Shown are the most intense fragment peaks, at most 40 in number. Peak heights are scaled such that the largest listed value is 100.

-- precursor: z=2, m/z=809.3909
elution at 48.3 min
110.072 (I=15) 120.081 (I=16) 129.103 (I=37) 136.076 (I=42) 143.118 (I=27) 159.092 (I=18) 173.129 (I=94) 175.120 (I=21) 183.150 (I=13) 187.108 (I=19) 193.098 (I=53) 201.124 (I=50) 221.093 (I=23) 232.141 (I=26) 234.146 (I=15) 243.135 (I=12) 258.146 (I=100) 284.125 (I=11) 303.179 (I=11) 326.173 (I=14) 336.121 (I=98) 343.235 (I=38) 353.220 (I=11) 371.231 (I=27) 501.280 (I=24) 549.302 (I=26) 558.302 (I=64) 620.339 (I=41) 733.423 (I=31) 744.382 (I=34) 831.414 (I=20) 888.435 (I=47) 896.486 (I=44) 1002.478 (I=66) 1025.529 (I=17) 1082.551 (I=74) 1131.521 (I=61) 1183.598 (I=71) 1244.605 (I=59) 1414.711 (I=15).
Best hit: GYDVTGEYLASSSLR (confidence 0.99)
Modified residues: none | Chemical formula: C70H108N18O26 | Monoisotopic mass: 1616.7682 Da | Bond coverage: 10 of 14 | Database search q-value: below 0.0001
Identified fragments:
* 175.120 = y1+
* 549.302 = y5+
* 620.339 = y6+
* 733.423 = y7+
* 896.486 = y8+
* 1025.529 = y9+
* 1082.551 = y10+
* 1183.598 = y11+
* 221.093 = b2+
* 336.121 = b3+
* 193.098 = a2+
* 136.076 = Imm-Y
Probable co-eluting peptide: TVGILENGSWGPTAGR (2+), giving b2+ 201.124, y2+ 232.141, b3+ 258.146, y3+ 303.179, b4+ 371.231, y5+ 501.280, y6+ 558.302, y7+ 744.382, y8+ 831.414, y9+ 888.435, y10+ 1002.478, y11+ 1131.521, y12+ 1244.605, y14+ 1414.711

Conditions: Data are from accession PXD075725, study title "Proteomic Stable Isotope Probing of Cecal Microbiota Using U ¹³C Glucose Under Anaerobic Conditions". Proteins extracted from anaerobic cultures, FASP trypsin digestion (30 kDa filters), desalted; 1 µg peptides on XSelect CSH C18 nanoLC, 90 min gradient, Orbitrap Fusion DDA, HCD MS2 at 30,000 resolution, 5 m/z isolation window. Experimental condition: organism: mouse cecal microbiota; treatment: 100% U-13C glucose labelling; medium: deoxygenated M9 medium with 0.3 g/L sodium thioglycolate; setting: anaerobic incubation. Peptides were produced with trypsin as the protease. Instrument and fragmentation method: Orbitrap Fusion Lumos, HCD.